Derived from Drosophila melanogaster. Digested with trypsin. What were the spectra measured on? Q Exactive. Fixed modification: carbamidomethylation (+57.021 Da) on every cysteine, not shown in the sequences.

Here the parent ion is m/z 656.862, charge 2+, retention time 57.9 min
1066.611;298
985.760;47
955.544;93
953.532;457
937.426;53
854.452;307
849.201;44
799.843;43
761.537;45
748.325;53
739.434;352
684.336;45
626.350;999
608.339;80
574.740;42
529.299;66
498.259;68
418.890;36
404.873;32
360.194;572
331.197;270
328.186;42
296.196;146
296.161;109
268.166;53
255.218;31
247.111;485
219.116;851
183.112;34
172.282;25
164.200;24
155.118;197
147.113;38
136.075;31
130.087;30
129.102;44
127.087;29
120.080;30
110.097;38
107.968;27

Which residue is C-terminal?
K, that is, lysine.

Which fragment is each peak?
- 129.102: y1-H2O
- 130.087: y1-NH3
- 147.113: y1
- 183.112: b2-CH4SO
- 219.116: a2
- 247.111: b2
- 296.161: PPT internal
- 296.196: b3-CH4SO
- 328.186: IVD internal
- 331.197: y3
- 360.194: b3
- 529.299: y5
- 608.339: y6-H2O
- 626.350: y6
- 739.434: y7
- 854.452: y8
- 953.532: y9
- 1066.611: y10

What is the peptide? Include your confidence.
M(+15.99)VIVDLPPTPSK, 99%

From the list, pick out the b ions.
b2 and b3.

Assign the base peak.
m/z 626.350 is identified as y6, representing the last 6 residues (PPTPSK), charge 1+.